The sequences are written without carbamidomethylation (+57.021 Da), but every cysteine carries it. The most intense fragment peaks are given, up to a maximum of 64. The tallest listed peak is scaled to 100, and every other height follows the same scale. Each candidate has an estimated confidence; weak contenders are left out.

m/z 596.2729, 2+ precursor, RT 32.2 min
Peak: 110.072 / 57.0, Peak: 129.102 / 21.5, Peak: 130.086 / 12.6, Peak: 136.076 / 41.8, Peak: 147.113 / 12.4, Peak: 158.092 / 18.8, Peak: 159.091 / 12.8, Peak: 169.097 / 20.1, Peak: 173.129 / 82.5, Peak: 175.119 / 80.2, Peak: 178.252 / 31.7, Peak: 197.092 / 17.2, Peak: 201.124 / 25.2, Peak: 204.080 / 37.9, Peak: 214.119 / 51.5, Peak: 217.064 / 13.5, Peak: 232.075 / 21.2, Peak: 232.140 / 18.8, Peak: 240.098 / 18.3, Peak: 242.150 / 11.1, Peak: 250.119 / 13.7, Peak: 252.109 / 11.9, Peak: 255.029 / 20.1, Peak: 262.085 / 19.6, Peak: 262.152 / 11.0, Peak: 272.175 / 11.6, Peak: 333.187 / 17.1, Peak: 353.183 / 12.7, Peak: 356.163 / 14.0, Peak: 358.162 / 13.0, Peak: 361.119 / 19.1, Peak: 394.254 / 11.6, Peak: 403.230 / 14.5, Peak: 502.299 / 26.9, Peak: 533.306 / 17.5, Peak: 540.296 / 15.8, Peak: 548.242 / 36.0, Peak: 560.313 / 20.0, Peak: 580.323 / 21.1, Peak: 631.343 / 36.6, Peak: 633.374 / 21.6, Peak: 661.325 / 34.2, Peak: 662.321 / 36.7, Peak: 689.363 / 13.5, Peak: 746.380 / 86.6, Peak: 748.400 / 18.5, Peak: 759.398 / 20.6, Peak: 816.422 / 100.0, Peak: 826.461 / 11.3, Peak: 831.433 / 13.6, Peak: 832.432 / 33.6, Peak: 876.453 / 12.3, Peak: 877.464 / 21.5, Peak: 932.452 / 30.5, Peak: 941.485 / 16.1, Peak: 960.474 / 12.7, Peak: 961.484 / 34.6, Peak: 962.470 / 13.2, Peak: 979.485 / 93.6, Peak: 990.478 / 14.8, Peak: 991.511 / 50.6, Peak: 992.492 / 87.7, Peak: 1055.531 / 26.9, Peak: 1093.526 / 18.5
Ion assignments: y1 +R = 175.12 | y2 +G = 232.14 | y6 = 548.24 | y7 +L = 661.33 | y9 +GI = 831.43 | y10 +E = 960.47 | b2 +CA = 232.08 | b3 +E = 361.12 | y1-NH3 = 158.09 | a2 = 204.08
ID: CAEGILGGSDGR - almost certain
Modified residues: only the fixed ones
Elemental formula: C46H78N16O19S
Calculated mass: 1190.5350 Da
Precursor mass error: -3.1 ppm
Matched intensity: 16%
Cleavages seen: 6 of 11
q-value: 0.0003
Organism: Moorella thermoacetica
Precursor neutral mass: 1190.531 Da
Stretches of unproven order: C1-A2, G4-I5, G7-D10
Apparently also in the isolation window: VNYGQEVVER (2+, m/z 596.80): b2 = 214.12 | y3 = 403.23 | y4 = 502.30 | y5 = 631.34 | y6 = 759.40 | y7 = 816.42 | y8 = 979.49 | y9 = 1093.53

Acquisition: The specimen is from Moorella thermoacetica ATCC 39073. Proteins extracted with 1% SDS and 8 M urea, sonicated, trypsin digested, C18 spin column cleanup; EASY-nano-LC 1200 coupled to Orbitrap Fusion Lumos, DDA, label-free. Recorded for this sample: strain: ATCC 39073. Digest: trypsin. Peptides were fragmented with HCD and the spectra were recorded on Orbitrap Fusion Lumos.